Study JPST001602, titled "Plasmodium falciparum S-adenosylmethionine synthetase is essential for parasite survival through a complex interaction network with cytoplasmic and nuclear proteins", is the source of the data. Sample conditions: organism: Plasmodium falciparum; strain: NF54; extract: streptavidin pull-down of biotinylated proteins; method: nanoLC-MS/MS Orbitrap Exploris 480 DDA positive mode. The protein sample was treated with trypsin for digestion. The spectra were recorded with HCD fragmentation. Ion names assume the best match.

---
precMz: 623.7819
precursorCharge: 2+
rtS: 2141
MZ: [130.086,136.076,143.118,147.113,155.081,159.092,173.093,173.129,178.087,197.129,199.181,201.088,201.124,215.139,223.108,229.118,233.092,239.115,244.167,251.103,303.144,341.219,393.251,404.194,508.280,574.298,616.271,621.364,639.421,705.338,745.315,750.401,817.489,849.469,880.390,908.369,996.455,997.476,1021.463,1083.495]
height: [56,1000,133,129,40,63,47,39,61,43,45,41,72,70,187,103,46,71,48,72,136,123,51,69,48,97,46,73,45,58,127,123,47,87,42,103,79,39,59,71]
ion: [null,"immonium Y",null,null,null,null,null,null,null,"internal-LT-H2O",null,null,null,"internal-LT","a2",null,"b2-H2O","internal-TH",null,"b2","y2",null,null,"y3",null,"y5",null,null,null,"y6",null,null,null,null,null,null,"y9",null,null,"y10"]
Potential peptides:
  YSGSFMGLTHF (0.99)
PTMs: none | Theoretical neutral mass: 1245.5488 Da | Precursor error: +0.3 ppm | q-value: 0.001 | Observed mass: 1245.549 Da | Specificity: one end was not made by the enzyme | Order taken from the database: G3-F5, G7-L8, H10-F11